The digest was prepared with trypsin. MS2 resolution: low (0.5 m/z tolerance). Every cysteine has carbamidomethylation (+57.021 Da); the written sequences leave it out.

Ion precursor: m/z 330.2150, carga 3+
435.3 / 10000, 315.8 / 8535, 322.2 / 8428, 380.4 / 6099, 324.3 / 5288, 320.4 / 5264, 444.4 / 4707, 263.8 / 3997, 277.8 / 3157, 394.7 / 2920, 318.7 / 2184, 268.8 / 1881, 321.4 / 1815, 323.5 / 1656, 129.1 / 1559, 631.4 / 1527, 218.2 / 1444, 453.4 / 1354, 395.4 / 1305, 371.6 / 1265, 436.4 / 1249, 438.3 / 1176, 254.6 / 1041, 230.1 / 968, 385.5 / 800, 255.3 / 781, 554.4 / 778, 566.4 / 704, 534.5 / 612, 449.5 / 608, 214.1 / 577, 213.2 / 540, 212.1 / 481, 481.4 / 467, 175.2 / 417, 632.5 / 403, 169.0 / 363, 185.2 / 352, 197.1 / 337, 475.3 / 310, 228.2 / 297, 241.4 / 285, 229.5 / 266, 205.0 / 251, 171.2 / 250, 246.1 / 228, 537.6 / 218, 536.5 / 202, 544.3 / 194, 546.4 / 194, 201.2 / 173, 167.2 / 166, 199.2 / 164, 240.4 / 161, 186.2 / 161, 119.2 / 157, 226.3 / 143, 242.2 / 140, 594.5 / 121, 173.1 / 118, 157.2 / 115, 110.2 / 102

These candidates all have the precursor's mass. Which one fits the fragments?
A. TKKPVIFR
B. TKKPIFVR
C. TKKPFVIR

TKKPVIFR, option A. Compare the matched b and y ions: 13 for A, 8 for B and 8 for C.

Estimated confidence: 99%
Explained peaks:
| m/z | ion |
|---|---|
| 175.2 | y1 |
| 212.1 | b2-H2O |
| 213.2 | b2-NH3 |
| 218.2 | y3 2+ |
| 228.2 | b4 2+ |
| 230.1 | b2 |
| 268.8 | b5-H2O 2+ |
| 277.8 | b5 2+ |
| 322.2 | y2 |
| 324.3 | precursor-H2O 3+ |
| 380.4 | y6 2+ |
| 435.3 | y3 |
| 436.4 | y3 isotope |
| 444.4 | y7 2+ |
| 534.5 | y4 |
| 554.4 | b5 |
| 631.4 | y5 |
| 632.5 | y5 isotope |